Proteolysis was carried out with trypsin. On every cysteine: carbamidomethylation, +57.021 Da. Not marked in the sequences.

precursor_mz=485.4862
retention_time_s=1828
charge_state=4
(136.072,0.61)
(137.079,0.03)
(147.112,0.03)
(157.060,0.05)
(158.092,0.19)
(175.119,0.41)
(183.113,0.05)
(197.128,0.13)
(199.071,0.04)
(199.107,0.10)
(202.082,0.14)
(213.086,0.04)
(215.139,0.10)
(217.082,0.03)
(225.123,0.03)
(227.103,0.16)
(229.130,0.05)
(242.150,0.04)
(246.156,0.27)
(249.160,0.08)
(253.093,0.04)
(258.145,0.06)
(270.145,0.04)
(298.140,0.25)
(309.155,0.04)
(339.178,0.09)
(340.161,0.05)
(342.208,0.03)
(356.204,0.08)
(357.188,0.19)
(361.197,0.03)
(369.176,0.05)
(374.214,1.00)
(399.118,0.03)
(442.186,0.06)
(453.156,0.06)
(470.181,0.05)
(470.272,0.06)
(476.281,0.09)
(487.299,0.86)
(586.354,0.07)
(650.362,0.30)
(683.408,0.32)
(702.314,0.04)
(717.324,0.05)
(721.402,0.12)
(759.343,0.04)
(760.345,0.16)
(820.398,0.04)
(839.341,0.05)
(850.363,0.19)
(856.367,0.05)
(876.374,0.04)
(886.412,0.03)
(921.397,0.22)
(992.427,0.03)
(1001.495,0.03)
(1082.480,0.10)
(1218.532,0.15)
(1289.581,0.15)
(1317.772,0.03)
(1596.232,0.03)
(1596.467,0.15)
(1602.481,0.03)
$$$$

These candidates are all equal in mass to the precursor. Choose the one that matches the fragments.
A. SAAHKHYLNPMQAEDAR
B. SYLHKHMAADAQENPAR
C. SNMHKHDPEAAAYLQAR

The answer is C, SNMHKHDPEAAAYLQAR. Matched b and y ions stand at 2 for A, 3 for B and 10 for C.

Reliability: secure, 99%
Peak assignments: 175.12 y1, 246.16 y2, 374.21 y3, 487.30 y4, 650.36 y5, 721.40 y6, 202.08 b2, 470.18 b4, 850.36 b7, 1218.53 b11, 158.09 y1-NH3, 229.13 y2-NH3, 356.20 y3-H2O, 357.19 y3-NH3, 470.27 y4-NH3, 453.16 b4-NH3, 717.32 b6-H2O, 442.19 a4, 199.11 int(PE-CO), 213.09 int(DP), 227.10 int(PE), 242.15 int(LQ), 253.09 int(HD), 298.14 int(PEA), 369.18 int(PEAA)